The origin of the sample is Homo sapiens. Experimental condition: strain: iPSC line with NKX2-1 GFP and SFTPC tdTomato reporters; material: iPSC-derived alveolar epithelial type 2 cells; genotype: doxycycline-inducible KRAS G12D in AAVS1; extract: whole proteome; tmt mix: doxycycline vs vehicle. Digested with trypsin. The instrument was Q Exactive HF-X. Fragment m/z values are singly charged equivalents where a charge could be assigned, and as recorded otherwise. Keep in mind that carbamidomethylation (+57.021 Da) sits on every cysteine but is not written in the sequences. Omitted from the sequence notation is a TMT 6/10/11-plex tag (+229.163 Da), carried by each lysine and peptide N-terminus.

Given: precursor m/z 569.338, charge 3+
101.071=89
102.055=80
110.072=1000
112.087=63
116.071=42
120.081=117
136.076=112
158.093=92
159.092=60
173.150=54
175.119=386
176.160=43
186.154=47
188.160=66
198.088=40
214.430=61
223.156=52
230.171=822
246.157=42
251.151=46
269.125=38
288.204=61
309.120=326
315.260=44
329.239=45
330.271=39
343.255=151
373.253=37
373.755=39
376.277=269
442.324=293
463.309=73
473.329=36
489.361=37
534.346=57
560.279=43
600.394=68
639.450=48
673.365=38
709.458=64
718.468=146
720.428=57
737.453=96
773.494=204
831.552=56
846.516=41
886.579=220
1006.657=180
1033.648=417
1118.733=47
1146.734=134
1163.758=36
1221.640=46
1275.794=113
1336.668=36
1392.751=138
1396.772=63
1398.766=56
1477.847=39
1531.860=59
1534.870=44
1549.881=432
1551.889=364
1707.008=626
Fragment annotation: 175.119 (y1); 560.279 (y4); 673.365 (y5); 773.494 (b3); 886.579 (b4); 1033.648 (b5); 1146.734 (b6); 158.093 (y1-NH3); 1118.733 (a6); 101.071 (immonium Q); 102.055 (immonium E); 112.087 (immonium R-NH3); 120.081 (immonium F); 230.171 (intact tag)
Top candidate: GKELFIQQER [firm]
Calculated mass: 1704.9928 Da
Bond coverage: 5 of 9